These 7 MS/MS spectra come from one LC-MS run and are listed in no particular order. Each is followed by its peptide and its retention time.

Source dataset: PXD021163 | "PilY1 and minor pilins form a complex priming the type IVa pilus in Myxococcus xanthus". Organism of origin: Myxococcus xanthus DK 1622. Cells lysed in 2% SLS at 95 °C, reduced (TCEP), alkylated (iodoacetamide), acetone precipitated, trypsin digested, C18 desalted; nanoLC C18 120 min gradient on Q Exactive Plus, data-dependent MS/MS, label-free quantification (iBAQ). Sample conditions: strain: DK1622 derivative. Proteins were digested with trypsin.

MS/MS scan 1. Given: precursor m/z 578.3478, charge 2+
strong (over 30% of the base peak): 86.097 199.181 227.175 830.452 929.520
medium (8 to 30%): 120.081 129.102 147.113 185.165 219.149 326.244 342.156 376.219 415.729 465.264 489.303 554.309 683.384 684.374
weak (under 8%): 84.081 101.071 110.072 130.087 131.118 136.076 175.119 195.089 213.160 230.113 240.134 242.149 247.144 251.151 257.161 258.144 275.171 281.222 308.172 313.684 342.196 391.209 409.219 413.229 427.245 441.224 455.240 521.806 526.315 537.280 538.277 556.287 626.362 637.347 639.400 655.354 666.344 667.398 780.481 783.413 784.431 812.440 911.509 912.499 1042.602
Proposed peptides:
  LLVFGHITQK (99%)
Matched peaks: imm(K-17) = 84.081, imm(L/I) = 86.097, imm(Q) = 101.071, imm(H) = 110.072, imm(F) = 120.081, y1-18 = 129.102, y1-17 = 130.087, y1 = 147.113, internal LV-28 = 185.165, internal GH = 195.089, a2 = 199.181, internal LV = 213.160, internal VF-28 = 219.149, b2 = 227.175, internal TQ = 230.113, internal VF = 247.144, internal HI = 251.151, y2-18 = 257.161, y2-17 = 258.144, y2 = 275.171, internal GHI = 308.172, y5^2 = 313.684, b3 = 326.244, internal FGH = 342.156, y6^2 = 342.196, y3 = 376.219, internal GHIT = 409.219, y7^2 = 415.729, internal VFGH = 441.224, internal FGHI = 455.240, y8^2 = 465.264, y4 = 489.303, y9^2 = 521.806, y5 = 626.362, a6 = 639.400, b6 = 667.398, y6 = 683.384, b7 = 780.481, y7-18 = 812.440, y7 = 830.452, y8-18 = 911.509, y8-17 = 912.499, y8 = 929.520, y9 = 1042.602
Retention time: 30.8 min

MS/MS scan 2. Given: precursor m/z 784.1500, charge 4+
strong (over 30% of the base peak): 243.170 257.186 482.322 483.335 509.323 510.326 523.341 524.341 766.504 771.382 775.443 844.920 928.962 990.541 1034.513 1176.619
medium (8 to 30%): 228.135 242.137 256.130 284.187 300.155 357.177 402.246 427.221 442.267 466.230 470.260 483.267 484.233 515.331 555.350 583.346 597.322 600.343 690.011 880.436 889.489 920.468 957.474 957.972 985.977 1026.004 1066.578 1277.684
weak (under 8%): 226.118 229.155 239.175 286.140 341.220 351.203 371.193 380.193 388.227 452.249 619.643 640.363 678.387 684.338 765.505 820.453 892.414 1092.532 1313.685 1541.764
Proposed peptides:
  AVGELLGPTLDPGGPAFGGNHWTNPYLNIR (99%)
Matched peaks: internal GPA = 226.118, b3 = 228.135, internal GPT = 256.130, internal VGE = 286.140, internal GEL = 300.155, internal LNI = 341.220, b4 = 357.177, internal PGGPA = 380.193, y6^2 = 388.227, y3 = 402.246, internal PTLD = 427.221, a5 = 442.267, b5-18 = 452.249, b5 = 470.260, y4 = 515.331, a6 = 555.350, b6 = 583.346, y16^3 = 619.643, b7 = 640.363, y5 = 678.387, y19^3 = 690.011, y13^2 = 771.382, y6 = 775.443, b9-18 = 820.453, y14^2 = 844.920, y15^2 = 880.436, y7 = 889.489, y16^2 = 928.962, y17^2 = 957.474, y17^2 isotope = 957.972, y18^2 = 985.977, y8 = 990.541, y19-17^2 = 1026.004, y19^2 = 1034.513, b11 = 1066.578, y9 = 1176.619, b14 = 1277.684, y10 = 1313.685, y13 = 1541.764
Retention time: 60.6 min

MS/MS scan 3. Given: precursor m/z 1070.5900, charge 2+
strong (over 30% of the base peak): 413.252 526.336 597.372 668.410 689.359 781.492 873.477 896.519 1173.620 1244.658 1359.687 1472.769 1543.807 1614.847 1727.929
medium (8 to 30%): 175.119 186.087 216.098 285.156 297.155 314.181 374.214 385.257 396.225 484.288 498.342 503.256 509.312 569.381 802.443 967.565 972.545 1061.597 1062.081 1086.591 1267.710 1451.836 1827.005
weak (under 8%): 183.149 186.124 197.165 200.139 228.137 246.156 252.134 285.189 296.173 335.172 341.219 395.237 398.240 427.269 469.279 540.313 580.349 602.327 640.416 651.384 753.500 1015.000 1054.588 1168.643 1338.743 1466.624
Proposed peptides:
  KGQVLAALDASNVAISVEQAR (99%)
Matched peaks: y1 = 175.119, internal GQ = 186.087, b2 = 186.124, internal QV-28 = 200.139, internal QV = 228.137, y2 = 246.156, internal GQV = 285.156, b3-18 = 296.173, b3-17 = 297.155, b3 = 314.181, internal QVL = 341.219, y3 = 374.214, a4 = 385.257, b4-18 = 395.237, b4-17 = 396.225, internal GQVL = 398.240, b4 = 413.252, b10^2 = 484.288, a5 = 498.342, y4 = 503.256, b5-17 = 509.312, b5 = 526.336, a6 = 569.381, b6-17 = 580.349, b6 = 597.372, y5 = 602.327, a7 = 640.416, b7-17 = 651.384, b7 = 668.410, y6 = 689.359, a8 = 753.500, b8 = 781.492, y7 = 802.443, y8 = 873.477, b9 = 896.519, b10 = 967.565, y9 = 972.545, b11 = 1054.588, precursor-18^2 = 1061.597, precursor-17^2 = 1062.081, y10 = 1086.591, b12 = 1168.643, y11 = 1173.620, y12 = 1244.658, b13 = 1267.710, b14 = 1338.743, y13 = 1359.687, b15 = 1451.836, y14 = 1472.769, y15 = 1543.807, y16 = 1614.847, y17 = 1727.929, y18 = 1827.005
Retention time: 43.9 min

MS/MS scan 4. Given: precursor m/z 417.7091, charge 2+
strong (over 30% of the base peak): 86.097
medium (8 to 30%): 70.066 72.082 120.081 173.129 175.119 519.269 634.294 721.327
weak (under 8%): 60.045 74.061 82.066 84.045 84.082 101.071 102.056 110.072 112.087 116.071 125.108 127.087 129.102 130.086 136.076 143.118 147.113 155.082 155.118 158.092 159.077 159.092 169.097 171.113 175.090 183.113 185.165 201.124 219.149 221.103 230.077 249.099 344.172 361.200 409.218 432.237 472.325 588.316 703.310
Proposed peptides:
  LSDSAWR (99%)
Matched peaks: imm(S) = 60.045, imm(L/I) = 86.097, imm(R-17) = 112.087, y1-17 = 158.092, internal SA = 159.077, imm(W) = 159.092, a2 = 173.129, y1 = 175.119, b2-18 = 183.113, b2 = 201.124, y2-17 = 344.172, y2 = 361.200, y3 = 432.237, y4 = 519.269, y5 = 634.294, y6 = 721.327
Retention time: 16.2 min

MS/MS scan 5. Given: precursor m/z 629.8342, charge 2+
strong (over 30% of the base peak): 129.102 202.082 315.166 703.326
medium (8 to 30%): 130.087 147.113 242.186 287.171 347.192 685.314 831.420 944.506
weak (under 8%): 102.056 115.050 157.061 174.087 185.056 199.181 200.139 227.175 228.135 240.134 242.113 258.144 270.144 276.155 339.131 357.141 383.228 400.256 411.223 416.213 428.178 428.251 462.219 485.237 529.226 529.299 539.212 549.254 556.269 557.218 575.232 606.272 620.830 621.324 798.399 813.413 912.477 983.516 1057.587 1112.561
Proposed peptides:
  SNIIKPGSDAEK (99%)
Matched peaks: imm(E) = 102.056, y1-18 = 129.102, y1-17 = 130.087, y1 = 147.113, a2 = 174.087, b2-17 = 185.056, internal II-28 = 199.181, internal NI-28 = 200.139, b2 = 202.082, internal II = 227.175, internal NI = 228.135, internal PGS = 242.113, internal IK = 242.186, y2-18 = 258.144, y2 = 276.155, a3 = 287.171, b3 = 315.166, y3 = 347.192, internal PGSD = 357.141, a4 = 400.256, b4-17 = 411.223, y8^2 = 416.213, internal PGSDA = 428.178, b4 = 428.251, y4 = 462.219, y10^2 = 529.299, y5 = 549.254, internal PGSDAE = 557.218, y6 = 606.272, precursor-18^2 = 620.830, precursor-17^2 = 621.324, y7-18 = 685.314, y7 = 703.326, y8-18 = 813.413, y8 = 831.420, b9 = 912.477, y9 = 944.506, b10 = 983.516, y10 = 1057.587, b11 = 1112.561
Retention time: 7.0 min

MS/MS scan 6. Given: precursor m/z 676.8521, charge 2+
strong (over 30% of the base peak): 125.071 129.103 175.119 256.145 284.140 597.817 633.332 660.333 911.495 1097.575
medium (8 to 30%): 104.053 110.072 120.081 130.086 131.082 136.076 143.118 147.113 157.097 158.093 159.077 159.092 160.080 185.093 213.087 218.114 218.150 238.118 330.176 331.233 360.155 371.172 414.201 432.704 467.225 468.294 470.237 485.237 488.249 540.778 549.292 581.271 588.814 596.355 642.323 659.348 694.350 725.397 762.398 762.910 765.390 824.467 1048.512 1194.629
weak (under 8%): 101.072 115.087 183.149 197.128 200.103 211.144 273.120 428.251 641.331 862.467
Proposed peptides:
  ASPWSVEQHLAK (99%)
Matched peaks: imm(Q) = 101.072, imm(H) = 110.072, y1-18 = 129.103, y1-17 = 130.086, a2 = 131.082, y1 = 147.113, internal SP-28 = 157.097, b2 = 159.077, imm(W) = 159.092, internal SP = 185.093, y2 = 218.150, b3-18 = 238.118, internal PW-28 = 256.145, internal PW = 284.140, y3 = 331.233, internal SPW = 371.172, y4 = 468.294, internal PWSV = 470.237, y9-17^2 = 540.778, y9^2 = 549.292, y10-18^2 = 588.814, y5 = 596.355, y10^2 = 597.817, y11^2 = 641.331, y6 = 725.397, y7 = 824.467, y8 = 911.495, y9 = 1097.575, y10 = 1194.629
Retention time: 26.7 min

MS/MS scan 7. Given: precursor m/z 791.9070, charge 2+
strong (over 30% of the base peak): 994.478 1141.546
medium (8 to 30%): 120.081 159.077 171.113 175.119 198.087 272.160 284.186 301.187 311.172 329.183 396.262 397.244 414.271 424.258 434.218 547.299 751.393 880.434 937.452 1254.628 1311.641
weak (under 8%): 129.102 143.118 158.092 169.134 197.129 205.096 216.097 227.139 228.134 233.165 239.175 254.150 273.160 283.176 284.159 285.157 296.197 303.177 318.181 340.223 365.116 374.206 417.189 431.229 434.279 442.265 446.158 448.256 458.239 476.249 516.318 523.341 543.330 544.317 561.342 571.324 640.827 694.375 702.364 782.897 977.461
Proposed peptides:
  LGTGLFGGEGFIMQR (99%)
Matched peaks: imm(F) = 120.081, a2 = 143.118, y1-17 = 158.092, internal GT = 159.077, b2 = 171.113, y1 = 175.119, internal GTG-18 = 198.087, internal FG = 205.096, internal GTG = 216.097, b3-18 = 254.150, b3 = 272.160, a4 = 301.187, y2 = 303.177, b4-18 = 311.172, internal GLF = 318.181, b4 = 329.183, a5 = 414.271, y3-17 = 417.189, b5-18 = 424.258, y3 = 434.218, b5 = 442.265, y4 = 547.299, b6-18 = 571.324, y5 = 694.375, y6 = 751.393, precursor-18^2 = 782.897, y7 = 880.434, y8 = 937.452, y9 = 994.478, y10 = 1141.546, y11 = 1254.628, y12 = 1311.641
Retention time: 54.8 min